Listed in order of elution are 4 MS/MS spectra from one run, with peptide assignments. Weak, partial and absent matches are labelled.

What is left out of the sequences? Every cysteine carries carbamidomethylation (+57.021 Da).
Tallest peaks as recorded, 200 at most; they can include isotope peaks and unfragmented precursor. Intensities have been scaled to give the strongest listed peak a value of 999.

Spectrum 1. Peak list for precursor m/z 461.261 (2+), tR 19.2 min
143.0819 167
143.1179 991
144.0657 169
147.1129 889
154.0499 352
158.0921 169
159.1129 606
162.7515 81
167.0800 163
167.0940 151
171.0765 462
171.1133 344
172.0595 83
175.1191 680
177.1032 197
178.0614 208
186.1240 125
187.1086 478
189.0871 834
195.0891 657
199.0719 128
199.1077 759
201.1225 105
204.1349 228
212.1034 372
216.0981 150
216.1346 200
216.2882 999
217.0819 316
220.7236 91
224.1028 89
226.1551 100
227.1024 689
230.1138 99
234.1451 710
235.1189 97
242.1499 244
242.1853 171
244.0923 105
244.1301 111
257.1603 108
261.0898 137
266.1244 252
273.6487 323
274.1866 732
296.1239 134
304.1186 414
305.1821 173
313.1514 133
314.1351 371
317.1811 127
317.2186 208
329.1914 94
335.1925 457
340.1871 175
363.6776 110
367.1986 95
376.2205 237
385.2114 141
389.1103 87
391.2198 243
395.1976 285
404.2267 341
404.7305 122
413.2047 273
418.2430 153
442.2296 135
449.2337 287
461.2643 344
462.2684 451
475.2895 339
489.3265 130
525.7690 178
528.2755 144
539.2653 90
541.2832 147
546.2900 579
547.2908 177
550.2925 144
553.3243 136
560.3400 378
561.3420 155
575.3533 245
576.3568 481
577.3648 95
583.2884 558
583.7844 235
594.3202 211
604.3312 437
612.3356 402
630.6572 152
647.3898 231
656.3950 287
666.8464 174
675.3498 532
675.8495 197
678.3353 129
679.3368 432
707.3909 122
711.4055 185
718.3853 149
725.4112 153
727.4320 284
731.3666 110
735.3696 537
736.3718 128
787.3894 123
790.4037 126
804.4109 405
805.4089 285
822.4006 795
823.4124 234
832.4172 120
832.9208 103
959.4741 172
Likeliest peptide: GHAPEILGK (prob. 0.90)
Calculated monoisotopic mass: 920.5080 Da; Share of listed intensity explained: 13%; Backbone bonds with an ion: 5 of 8; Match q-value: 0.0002; Residues the ladder does not order: G1-H2, P4-I6
Peak assignments: 147.1129 [y1]; 204.1349 [y2]; 317.2186 [y3]; 656.3950 [y6]; 727.4320 [y7]; 195.0891 [b2]; 266.1244 [b3]; 718.3853 [b7]; 186.1240 [y2-H2O]; 187.1086 [y2-NH3]; 167.0940 [a2]; 461.2643 [precursor(2+)]

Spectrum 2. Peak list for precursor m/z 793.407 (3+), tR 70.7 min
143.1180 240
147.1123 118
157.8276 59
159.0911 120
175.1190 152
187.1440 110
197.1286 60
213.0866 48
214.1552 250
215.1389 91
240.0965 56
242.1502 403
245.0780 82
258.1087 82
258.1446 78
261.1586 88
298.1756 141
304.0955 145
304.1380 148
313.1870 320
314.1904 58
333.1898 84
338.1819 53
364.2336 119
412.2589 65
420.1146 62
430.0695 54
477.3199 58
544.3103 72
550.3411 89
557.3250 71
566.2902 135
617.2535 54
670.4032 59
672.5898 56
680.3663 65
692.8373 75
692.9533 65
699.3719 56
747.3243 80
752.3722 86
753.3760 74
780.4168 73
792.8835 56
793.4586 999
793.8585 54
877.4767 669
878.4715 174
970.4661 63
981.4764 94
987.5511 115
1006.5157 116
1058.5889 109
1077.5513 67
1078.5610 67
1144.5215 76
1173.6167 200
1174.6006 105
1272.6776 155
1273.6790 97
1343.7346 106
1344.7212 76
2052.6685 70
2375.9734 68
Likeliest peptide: ITTLQLSATDQEAEPTELVYR (prob. 0.99)
Calculated monoisotopic mass: 2377.2013 Da; Share of listed intensity explained: 23%; Backbone bonds with an ion: 10 of 20; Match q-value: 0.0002; Residues the ladder does not order: I1-T2, T3-Q5, S7-E12, T16-E17, L18-V19
Peak assignments: 175.1190 [y1]; 338.1819 [y2]; 550.3411 [y4]; 780.4168 [y6]; 877.4767 [y7]; 1006.5157 [y8]; 1077.5513 [y9]; 215.1389 [b2]; 557.3250 [b5]; 670.4032 [b6]; 197.1286 [b2-H2O]; 298.1756 [b3-H2O]; 187.1440 [a2]; 1078.5610 [y9 13C]

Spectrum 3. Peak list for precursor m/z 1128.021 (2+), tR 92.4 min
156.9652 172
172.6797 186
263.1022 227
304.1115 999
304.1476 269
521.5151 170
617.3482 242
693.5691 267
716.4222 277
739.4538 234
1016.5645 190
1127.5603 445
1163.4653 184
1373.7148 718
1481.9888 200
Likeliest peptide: DFSDSSQDPDFAQVVELDLK (prob. 0.60)
Peak assignments: 617.3482 [y5]; 716.4222 [y6]; 1373.7148 [y12]; 263.1022 [b2]

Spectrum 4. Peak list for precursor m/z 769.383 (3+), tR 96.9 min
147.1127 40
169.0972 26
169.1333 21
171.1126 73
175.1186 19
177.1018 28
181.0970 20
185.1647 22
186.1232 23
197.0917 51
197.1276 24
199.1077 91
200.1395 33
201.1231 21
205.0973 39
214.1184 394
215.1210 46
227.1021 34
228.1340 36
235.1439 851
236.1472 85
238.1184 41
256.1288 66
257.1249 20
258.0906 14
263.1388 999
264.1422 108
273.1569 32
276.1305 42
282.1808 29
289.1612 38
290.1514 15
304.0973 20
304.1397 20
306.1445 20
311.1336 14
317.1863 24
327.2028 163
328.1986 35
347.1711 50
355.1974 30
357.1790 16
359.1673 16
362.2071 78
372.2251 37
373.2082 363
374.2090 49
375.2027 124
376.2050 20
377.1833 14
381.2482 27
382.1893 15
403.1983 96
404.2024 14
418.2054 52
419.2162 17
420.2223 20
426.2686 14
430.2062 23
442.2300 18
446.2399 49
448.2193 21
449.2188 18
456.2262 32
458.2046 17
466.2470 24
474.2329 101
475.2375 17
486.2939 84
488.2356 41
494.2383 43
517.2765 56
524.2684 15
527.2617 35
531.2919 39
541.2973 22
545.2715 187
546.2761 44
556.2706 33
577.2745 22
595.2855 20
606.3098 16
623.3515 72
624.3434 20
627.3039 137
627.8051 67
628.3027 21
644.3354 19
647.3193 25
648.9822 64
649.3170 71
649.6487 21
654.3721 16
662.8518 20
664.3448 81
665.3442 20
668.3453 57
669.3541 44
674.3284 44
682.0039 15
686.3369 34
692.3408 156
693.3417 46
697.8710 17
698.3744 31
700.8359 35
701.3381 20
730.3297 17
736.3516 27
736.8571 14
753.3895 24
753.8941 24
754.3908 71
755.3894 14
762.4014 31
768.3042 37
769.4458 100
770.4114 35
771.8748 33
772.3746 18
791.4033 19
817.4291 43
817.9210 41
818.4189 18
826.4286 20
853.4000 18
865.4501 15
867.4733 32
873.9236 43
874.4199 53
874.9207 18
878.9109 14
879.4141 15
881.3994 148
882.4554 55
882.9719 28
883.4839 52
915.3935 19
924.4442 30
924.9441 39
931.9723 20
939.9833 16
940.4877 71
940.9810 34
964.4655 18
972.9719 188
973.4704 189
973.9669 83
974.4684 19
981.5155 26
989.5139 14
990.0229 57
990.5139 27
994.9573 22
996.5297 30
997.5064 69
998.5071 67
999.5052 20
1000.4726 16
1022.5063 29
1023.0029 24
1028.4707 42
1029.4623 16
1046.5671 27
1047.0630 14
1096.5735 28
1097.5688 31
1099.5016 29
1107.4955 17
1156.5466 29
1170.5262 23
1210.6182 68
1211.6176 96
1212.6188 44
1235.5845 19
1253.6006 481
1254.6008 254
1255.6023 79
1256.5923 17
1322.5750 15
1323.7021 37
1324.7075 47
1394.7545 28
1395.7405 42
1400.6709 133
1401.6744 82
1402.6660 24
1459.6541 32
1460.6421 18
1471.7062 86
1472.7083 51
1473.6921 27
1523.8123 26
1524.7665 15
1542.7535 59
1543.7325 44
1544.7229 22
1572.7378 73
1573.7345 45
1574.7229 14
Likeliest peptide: VYVPTGFAAFPCELMHLPEK (prob. 0.99)
Calculated monoisotopic mass: 2305.1275 Da; Share of listed intensity explained: 58%; Backbone bonds with an ion: 15 of 19; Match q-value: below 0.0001; Residues the ladder does not order: V1-Y2, G6-F7, C12-E13, P18-E19
Peak assignments: 147.1127 [y1]; 373.2082 [y3]; 486.2939 [y4]; 623.3515 [y5]; 754.3908 [y6]; 867.4733 [y7]; 1156.5466 [y9]; 1253.6006 [y10]; 627.3039 [y10(2+)]; 1400.6709 [y11]; 700.8359 [y11(2+)]; 1471.7062 [y12]; 736.3516 [y12(2+)]; 1542.7535 [y13]; 771.8748 [y13(2+)]; 873.9236 [y15(2+)]; 924.4442 [y16(2+)]; 972.9719 [y17(2+)]; 648.9822 [y17(3+)]; 1022.5063 [y18(2+)]; 682.0039 [y18(3+)]; 263.1388 [b2]; 362.2071 [b3]; 355.1974 [y3-H2O]; 1235.5845 [y10-H2O]; 964.4655 [y17-NH3(2+)]; 817.4291 [b8-H2O]; 235.1439 [a2]; 169.1333 [internal-VP-CO]; 171.1126 [internal-PT-CO]; 177.1018 [internal-GF-CO]; 181.0970 [internal-PT-H2O]; 197.1276 [internal-VP]; 199.1077 [internal-PT]; 205.0973 [internal-GF]; 227.1021 [internal-PE]; 238.1184 [internal-PTG-H2O]; 256.1288 [internal-PTG]; 258.0906 [internal-PC]; 290.1514 [internal-FAA]; 306.1445 [internal-TGF]; 347.1711 [internal-GFAA]; 377.1833 [internal-TGFA]; 382.1893 [internal-LMH]; 403.1983 [internal-PTGF]; 474.2329 [internal-PTGFA]; 545.2715 [internal-PTGFAA]; 236.1472 [a2 13C]; 264.1422 [b2 13C]; 374.2090 [y3 13C]; 404.2024 [internal-PTGF 13C]; 475.2375 [internal-PTGFA 13C]; 546.2761 [internal-PTGFAA 13C]; 627.8051 [y10(2+) 13C]; 628.3027 [y10(2+) 13C2]; 649.3170 [y17(3+) 13C]; 649.6487 [y17(3+) 13C2]; 701.3381 [y11(2+) 13C]; 736.8571 [y12(2+) 13C]; 755.3894 [y6 13C]; 772.3746 [y13(2+) 13C]; 874.4199 [y15(2+) 13C]; 874.9207 [y15(2+) 13C2]; 924.9441 [y16(2+) 13C]; 973.4704 [y17(2+) 13C]; 973.9669 [y17(2+) 13C2]; 974.4684 [y17(2+) 13C3]; 1023.0029 [y18(2+) 13C]; 1254.6008 [y10 13C]; 1255.6023 [y10 13C2]; 1401.6744 [y11 13C]; 1402.6660 [y11 13C2]; 1472.7083 [y12 13C]
Apparently also in the isolation window: VNIVDLQQAINVDLTHIENR/3 at m/z 768.75, with 175.1186 [y1]; 214.1184 [b2]; 289.1612 [y2]; 327.2028 [b3]; 418.2054 [y3]; 426.2686 [b4]; 531.2919 [y4]; 541.2973 [b5]; 668.3453 [y5]; 997.5064 [y8]; 1096.5735 [y9]; 1210.6182 [y10]; 1323.7021 [y11]

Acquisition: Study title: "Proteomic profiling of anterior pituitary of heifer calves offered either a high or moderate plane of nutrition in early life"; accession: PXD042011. Sample: Bos taurus. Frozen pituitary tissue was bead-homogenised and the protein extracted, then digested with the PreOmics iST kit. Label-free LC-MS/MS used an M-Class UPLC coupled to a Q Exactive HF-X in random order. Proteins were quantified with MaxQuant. Sample conditions: material: anterior pituitary; time: 21 weeks of age. Digestion was done with trypsin. Precursor fragmentation: HCD.